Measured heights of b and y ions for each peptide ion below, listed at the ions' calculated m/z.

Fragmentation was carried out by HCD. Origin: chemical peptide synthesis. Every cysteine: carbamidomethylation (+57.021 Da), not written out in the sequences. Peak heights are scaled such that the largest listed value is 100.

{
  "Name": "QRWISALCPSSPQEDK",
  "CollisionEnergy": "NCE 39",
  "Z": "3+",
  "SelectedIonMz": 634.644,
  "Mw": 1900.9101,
  "mz": [147.113, 262.140, 285.167, 336.185, 391.182, 444.209, 471.246, 519.241, 584.330, 616.294, 671.362, 703.326, 742.399, 756.375, 790.358, 855.484, 887.411, 1015.514, 1047.441],
  "abundance": [54, 16, 18, 5, 20, 10, 7, 9, 11, 95, 26, 35, 100, 3, 34, 58, 72, 4, 3],
  "ion": ["y1", "y2", "b2", "b5++", "y3", "y8++", "b3", "y4", "b4", "y5", "b5", "y6", "b6", "b13++", "y7", "b7", "y8", "b8", "y9"]
}

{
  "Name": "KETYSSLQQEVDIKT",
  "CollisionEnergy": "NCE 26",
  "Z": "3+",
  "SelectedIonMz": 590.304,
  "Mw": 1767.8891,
  "mz": [120.066, 248.160, 258.145, 288.174, 359.193, 361.245, 405.206, 416.724, 469.235, 476.271, 480.753, 522.256, 533.264, 575.340, 580.812, 597.786, 609.288, 647.320, 696.320, 704.383, 704.833, 761.375, 809.404, 825.423, 832.441, 937.463, 960.500, 1065.521, 1194.564],
  "abundance": [79, 66, 6, 4, 8, 30, 12, 13, 21, 40, 21, 18, 30, 56, 22, 26, 18, 7, 100, 59, 19, 7, 81, 16, 67, 37, 19, 7, 6],
  "ion": ["y1", "y2", "b2", "y5++", "b3", "y3", "b7++", "y7++", "b8++", "y4", "y8++", "b4", "b9++", "y5", "y10++", "b10++", "b5", "b11++", "b6", "y6", "b12++", "b13++", "b7", "b14++", "y7", "b8", "y8", "b9", "b10"]
}

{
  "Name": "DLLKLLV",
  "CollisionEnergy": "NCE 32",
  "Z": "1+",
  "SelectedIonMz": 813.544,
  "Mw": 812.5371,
  "mz": [229.118, 231.170, 342.202, 470.297, 472.349, 583.381, 585.433, 696.465, 698.517],
  "abundance": [49, 1, 40, 25, 22, 100, 5, 44, 1],
  "ion": ["b2", "y2", "b3", "b4", "y4", "b5", "y5", "b6", "y6"]
}

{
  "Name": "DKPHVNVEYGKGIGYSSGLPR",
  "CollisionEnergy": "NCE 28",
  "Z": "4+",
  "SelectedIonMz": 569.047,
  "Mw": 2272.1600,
  "mz": [136.589, 175.119, 193.132, 239.624, 244.129, 265.158, 272.172, 289.158, 308.674, 346.180, 385.256, 390.206, 395.714, 442.277, 460.235, 478.241, 479.921, 498.928, 528.279, 529.309, 541.767, 553.283, 566.293, 567.817, 570.278, 577.309, 582.293, 596.328, 599.316, 611.304, 616.341, 630.311, 634.325, 645.002, 662.836, 677.353, 677.859, 691.352, 719.378, 742.381, 747.889, 779.405, 790.421, 791.915, 829.420, 836.426, 848.936, 872.936, 898.471, 916.452, 919.463, 944.963, 949.510, 967.000, 1006.532, 1082.526, 1139.548],
  "abundance": [1, 7, 2, 9, 18, 18, 51, 14, 14, 44, 16, 2, 25, 92, 36, 41, 5, 2, 6, 97, 9, 8, 2, 7, 5, 22, 11, 34, 5, 6, 82, 2, 7, 12, 12, 100, 74, 17, 6, 56, 24, 15, 14, 26, 23, 50, 25, 9, 14, 2, 14, 6, 3, 1, 17, 6, 3],
  "ion": ["y2++", "y1", "y3++", "b4++", "b2", "y5++", "y2", "b5++", "y6++", "b6++", "y3", "y7++", "b7++", "y4", "b8++", "b4", "b13+++", "b14+++", "y15+++", "y5", "b9++", "b15+++", "y16+++", "y11++", "b10++", "b5", "b16+++", "y12++", "y17+++", "b17+++", "y6", "b18+++", "b11++", "y18+++", "b12++", "y19+++", "y13++", "b6", "b13++", "y14++", "b14++", "y7", "b7", "y15++", "b15++", "y8", "y16++", "b16++", "y17++", "b17++", "b8", "b18++", "y9", "y18++", "y10", "b9", "b10"]
}

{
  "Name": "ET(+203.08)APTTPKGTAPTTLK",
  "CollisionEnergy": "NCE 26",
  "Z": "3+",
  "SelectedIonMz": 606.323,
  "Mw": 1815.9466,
  "mz": [147.113, 260.197, 361.245, 507.303, 557.827, 559.345, 608.351, 656.877, 692.396, 788.451, 1013.599, 1312.747],
  "abundance": [7, 7, 5, 5, 6, 12, 7, 100, 48, 8, 27, 7],
  "ion": ["y1", "y2", "y3", "y10++", "y11++", "y5", "y12++", "y13++", "y14++", "y8", "y10", "y13"]
}

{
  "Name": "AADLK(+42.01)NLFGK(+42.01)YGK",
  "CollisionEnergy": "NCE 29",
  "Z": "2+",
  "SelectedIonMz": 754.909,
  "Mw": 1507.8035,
  "mz": [143.081, 147.113, 204.134, 258.108, 367.198, 371.193, 537.303, 541.298, 569.816, 594.325, 626.358, 655.341, 683.872, 719.390, 741.393, 768.425, 854.477, 915.493, 968.520, 972.515, 1138.625, 1142.620, 1251.710, 1305.684, 1366.737],
  "abundance": [11, 8, 29, 61, 44, 21, 11, 17, 14, 61, 14, 7, 2, 1, 75, 13, 37, 4, 100, 2, 59, 3, 8, 2, 8],
  "ion": ["b2", "y1", "y2", "b3", "y3", "b4", "y4", "b5", "y9++", "y5", "y10++", "b6", "y11++", "y12++", "y6", "b7", "y7", "b8", "y8", "b9", "y9", "b10", "y10", "b11", "y11"]
}